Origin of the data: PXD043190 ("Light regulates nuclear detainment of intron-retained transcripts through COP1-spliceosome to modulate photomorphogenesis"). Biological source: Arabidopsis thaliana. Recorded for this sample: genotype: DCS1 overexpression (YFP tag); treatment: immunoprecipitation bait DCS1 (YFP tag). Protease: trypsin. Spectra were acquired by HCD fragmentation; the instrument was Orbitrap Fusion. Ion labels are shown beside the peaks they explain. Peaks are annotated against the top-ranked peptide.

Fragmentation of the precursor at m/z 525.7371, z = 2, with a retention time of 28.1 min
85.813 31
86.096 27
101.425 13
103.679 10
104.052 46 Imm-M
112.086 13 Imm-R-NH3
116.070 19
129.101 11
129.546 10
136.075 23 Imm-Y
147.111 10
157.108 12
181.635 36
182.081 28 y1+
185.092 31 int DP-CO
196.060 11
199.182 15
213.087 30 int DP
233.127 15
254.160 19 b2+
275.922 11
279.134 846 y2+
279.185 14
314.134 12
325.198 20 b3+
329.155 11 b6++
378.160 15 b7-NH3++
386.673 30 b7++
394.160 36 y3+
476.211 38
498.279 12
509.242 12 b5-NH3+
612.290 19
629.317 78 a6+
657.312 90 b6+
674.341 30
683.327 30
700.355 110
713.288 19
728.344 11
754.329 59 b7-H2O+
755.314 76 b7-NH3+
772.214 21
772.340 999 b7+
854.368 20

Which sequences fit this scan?
RPASNMDPY [0.98]

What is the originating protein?
Glutamine synthetase, chloroplastic/mitochondrial (GLN2, Q43127), residues 391 to 399 (not unique: other genes encoding it, 10).

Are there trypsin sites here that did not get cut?
Zero missed sites.

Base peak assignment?
The ion b7+ accounts for m/z 772.340: the first 7 residues (RPASNMD), charge 1+.